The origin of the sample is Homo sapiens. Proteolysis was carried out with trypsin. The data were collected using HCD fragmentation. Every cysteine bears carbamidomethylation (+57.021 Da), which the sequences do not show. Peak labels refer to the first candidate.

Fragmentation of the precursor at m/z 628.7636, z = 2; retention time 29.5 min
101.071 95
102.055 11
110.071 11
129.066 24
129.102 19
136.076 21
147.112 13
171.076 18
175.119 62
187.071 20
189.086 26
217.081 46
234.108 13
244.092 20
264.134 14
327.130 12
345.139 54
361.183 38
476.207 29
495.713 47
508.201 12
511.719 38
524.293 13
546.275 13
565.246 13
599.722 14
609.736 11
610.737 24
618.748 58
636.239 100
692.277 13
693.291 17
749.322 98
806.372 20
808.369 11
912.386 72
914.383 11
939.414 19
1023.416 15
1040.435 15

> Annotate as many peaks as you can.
[(101.071, "Q immonium"), (136.076, "Y immonium"), (175.119, "y(1)"), (187.071, "int(DA)"), (189.086, "a(2)"), (217.081, "b(2)"), (244.092, "int(DQ)"), (327.130, "b(3)-18"), (345.139, "b(3)"), (361.183, "y(3)"), (476.207, "y(4)"), (508.201, "b(4)"), (511.719, "y(8)-18^2+"), (565.246, "int(QYLC)"), (636.239, "y(5)"), (749.322, "y(6)"), (912.386, "y(7)"), (1023.416, "y(8)-17"), (1040.435, "y(8)")]

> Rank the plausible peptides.
1. TDQYLCDADR (very strong, 99%)

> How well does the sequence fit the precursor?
-1.0 ppm, based on a calculated m/z of 628.7642.

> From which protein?
5-taurinomethyluridine-[tRNA] synthase subunit MTO1, mitochondrial (MTO1, Q9Y2Z2), residues 702 to 711.

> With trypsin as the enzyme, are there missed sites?
None were missed.